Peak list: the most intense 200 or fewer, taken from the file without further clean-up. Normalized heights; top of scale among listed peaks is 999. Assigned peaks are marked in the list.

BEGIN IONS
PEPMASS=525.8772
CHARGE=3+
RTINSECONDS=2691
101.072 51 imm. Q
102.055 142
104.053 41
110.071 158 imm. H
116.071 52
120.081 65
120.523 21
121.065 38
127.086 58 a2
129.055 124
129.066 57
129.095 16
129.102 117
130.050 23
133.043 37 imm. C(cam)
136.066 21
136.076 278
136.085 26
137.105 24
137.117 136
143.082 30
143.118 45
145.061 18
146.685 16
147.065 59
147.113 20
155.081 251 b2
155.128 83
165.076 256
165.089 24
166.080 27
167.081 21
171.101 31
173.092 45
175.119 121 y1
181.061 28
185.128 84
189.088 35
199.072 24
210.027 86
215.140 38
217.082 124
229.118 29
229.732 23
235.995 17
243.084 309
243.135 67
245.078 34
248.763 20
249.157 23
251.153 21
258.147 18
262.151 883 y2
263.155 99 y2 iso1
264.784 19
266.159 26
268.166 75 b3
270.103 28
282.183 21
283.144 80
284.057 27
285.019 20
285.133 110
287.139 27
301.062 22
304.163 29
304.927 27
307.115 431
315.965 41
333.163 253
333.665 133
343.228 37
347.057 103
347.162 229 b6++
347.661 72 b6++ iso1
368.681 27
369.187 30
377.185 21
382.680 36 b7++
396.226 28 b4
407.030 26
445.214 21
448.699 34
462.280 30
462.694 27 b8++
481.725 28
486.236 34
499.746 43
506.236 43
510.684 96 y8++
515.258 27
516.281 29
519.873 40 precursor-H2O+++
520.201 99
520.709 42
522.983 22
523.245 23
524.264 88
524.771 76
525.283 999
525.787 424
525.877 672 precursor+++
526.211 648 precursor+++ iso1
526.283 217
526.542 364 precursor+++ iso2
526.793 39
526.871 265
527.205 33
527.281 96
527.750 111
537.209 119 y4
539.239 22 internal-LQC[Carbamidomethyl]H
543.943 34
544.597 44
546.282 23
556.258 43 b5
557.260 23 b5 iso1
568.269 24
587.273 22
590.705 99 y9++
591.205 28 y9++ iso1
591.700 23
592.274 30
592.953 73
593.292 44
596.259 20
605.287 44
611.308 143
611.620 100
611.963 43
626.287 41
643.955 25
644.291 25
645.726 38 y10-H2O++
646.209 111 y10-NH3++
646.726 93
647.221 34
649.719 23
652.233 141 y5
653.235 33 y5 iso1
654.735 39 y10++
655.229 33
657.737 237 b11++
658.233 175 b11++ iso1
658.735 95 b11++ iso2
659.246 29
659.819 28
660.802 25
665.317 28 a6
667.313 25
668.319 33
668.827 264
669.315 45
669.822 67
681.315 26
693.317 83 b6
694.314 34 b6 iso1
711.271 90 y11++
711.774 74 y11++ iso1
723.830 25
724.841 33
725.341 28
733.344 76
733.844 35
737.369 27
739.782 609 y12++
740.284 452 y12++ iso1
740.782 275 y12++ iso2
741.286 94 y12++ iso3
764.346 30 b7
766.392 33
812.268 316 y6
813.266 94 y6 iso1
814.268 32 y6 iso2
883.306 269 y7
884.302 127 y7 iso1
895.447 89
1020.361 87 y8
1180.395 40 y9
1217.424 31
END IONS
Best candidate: PGLQC[Carbamidomethyl]HAC[Carbamidomethyl]DC[Carbamidomethyl]DSR - confident
Elemental formula: C59H94N22O23S3; Intensity explained: 47%; Cleavages seen: 11 of 12; Neutral mass: 1574.610 Da

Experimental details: The analysed material came from Homo sapiens. Conditions of this sample: material: prostate tissue, FFPE radical prostatectomy; extract: whole cell protein extract, FASP digest; method: super-SILAC spike-in, SAX fractionation, Q Exactive. Fragmentation: HCD.